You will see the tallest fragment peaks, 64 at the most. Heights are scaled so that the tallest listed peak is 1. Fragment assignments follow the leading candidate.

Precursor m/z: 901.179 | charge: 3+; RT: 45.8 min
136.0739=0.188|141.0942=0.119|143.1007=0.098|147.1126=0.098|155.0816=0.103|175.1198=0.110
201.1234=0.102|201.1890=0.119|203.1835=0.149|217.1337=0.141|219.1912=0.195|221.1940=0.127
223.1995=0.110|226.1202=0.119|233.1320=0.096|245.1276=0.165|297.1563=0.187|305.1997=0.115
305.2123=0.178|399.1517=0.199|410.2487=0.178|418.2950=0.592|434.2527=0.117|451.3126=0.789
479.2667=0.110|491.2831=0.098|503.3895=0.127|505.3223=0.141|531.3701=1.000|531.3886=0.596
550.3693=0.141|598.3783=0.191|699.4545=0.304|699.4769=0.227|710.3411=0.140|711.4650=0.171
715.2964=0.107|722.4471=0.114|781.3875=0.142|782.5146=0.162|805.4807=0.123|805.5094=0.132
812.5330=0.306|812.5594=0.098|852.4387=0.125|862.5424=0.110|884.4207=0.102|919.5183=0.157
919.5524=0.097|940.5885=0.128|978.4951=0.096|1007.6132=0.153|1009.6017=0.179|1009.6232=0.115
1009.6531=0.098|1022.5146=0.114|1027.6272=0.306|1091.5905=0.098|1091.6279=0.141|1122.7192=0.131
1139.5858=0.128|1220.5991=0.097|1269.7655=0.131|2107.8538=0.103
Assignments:
- y(1) +K[+304.2054], 451.3126
- y(5), 805.5094
- y(6) +G, 862.5424
- y(7) +G, 919.5524
- y(9) +GN[+0.9840], 1091.5905
- b(1) +[+304.2054]-L, 418.2950
- b(2) +I, 531.3886
- b(4) +PA, 699.4769
- b(5) +I, 812.5594
- b(7) +QS, 1027.6272
- b(9) +IE, 1269.7655
- b(7)-H2O, 1009.6232
- b(8)-H2O, 1122.7192
- a(2), 503.3895
- cleaved tag, 305.2123
Rank 1: [+304.2054]-LIPAIQSIEIVEGN[+0.9840]GGPGTVK[+304.2054] (fairly high, 95%)
PTMs: an iTRAQ 8-plex tag on the N-terminus, deamidation on N14 and an iTRAQ 8-plex tag on K21 | Chemical formula: C107[13C]14H205N29[15N]2O37 | Theoretical neutral mass: 2700.5523 Da | Intensity explained: 33% | Bond coverage: 11 of 20 | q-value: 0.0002

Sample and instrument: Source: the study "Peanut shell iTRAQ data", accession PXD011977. Species of origin: Arachis hypogaea. Sample details: run type: fraction series; material: shell; extract: high-pH reversed-phase peptide fraction; itraq channels: mixed treatment conditions. Protease for the digest: trypsin. Instrument = TripleTOF 5600.